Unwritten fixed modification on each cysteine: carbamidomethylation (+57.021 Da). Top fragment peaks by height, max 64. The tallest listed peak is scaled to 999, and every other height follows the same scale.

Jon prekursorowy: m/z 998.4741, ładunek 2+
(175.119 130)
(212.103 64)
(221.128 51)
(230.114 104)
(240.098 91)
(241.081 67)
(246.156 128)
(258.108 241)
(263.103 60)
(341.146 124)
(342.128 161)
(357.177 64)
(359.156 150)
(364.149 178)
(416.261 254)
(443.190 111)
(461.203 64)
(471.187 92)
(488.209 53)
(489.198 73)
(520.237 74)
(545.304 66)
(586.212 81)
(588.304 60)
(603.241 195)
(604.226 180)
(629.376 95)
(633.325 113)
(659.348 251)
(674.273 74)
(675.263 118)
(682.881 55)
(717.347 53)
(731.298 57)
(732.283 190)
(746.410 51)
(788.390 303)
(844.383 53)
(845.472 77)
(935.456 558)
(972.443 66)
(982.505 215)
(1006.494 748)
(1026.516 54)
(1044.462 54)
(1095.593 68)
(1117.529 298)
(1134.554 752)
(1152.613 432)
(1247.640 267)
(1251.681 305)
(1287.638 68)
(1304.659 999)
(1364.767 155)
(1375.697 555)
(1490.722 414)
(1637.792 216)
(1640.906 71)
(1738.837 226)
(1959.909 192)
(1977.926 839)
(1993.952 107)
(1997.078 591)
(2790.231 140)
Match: unidentified
Measured neutral mass: 1994.934 Da

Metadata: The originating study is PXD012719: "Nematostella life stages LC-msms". Species sampled: Nematostella vectensis. Digestion of the proteins employed trypsin. Note that the instrument was Q Exactive. Fragment peaks have been charge-reduced to 1+ wherever their charge could be determined.